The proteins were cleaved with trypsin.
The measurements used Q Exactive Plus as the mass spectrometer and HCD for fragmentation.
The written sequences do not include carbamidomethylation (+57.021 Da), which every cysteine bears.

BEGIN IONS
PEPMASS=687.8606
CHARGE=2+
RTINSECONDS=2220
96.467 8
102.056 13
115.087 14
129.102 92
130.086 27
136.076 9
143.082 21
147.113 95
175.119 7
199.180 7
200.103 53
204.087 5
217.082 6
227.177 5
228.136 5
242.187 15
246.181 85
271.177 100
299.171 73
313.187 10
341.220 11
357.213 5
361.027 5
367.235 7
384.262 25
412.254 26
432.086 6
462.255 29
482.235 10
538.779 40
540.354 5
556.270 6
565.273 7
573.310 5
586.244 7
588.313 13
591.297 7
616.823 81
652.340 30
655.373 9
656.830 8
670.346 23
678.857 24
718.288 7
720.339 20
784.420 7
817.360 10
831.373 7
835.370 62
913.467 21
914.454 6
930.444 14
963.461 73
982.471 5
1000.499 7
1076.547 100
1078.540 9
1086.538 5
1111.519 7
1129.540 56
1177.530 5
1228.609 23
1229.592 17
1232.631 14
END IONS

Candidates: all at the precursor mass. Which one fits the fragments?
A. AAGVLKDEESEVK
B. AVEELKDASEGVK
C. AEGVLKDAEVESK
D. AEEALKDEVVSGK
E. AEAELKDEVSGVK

A

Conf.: 0.99
What each peak is: {"imm(E)": 102.056, "a2": 115.087, "y1-18": 129.102, "y1-17": 130.086, "b2": 143.082, "y1": 147.113, "b3": 200.103, "internal-ES": 217.082, "internal-AGV": 228.136, "internal-LK": 242.187, "y2": 246.181, "a4": 271.177, "b4": 299.171, "internal-AGVL": 341.220, "y3-18": 357.213, "a5": 384.262, "b5": 412.254, "y4": 462.255, "y8^2": 482.235, "y9^2": 538.779, "b6": 540.354, "b11-18^2": 556.270, "b11^2": 565.273, "y10^2": 588.313, "y5": 591.297, "y11^2": 616.823, "y12^2": 652.340, "b7": 655.373, "p-18^2": 678.857, "y6": 720.339, "b8": 784.420, "y7-18": 817.360, "y7": 835.370, "b9": 913.467, "y8": 963.461, "b10": 1000.499, "y9": 1076.547, "b11-18": 1111.519, "b11": 1129.540, "b12": 1228.609, "y11": 1232.631}